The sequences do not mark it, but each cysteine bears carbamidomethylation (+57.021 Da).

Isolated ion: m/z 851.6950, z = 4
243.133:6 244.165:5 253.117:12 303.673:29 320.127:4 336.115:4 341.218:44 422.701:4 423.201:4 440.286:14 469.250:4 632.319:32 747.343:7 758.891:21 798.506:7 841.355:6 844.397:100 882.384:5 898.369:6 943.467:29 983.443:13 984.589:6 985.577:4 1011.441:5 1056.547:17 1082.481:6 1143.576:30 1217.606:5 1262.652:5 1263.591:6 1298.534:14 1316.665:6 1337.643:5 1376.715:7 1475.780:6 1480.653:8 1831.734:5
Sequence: GVANGFQVLSDKVSYSYLVNDYWALELKPK
Estimated probability: 60%
Precursor neutral mass: 3402.751 Da
Marked peaks: [(244.165, "y2"), (798.506, "y7"), (984.589, "y8"), (1376.715, "y11"), (1475.780, "y12")]
Looks chimeric with: DGYYFHVTNSNLSLVPDYFFR, charge 3, m/z 852.07; its peaks: b3 336.115, y3 469.250, y4 632.319, y5 747.343, y6 844.397, y7 943.467, y8 1056.547, y9 1143.576, b11 1298.534

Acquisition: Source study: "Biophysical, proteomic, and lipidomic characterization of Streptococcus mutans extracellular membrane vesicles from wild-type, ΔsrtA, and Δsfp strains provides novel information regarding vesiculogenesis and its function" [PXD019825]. Sample: Streptococcus mutans serotype C. Sample conditions: material: cytoplasmic membrane; medium: Terleckyj defined medium; genotype: wild type. Digestion enzyme: trypsin. The experiment used Q Exactive HF as its mass spectrometer.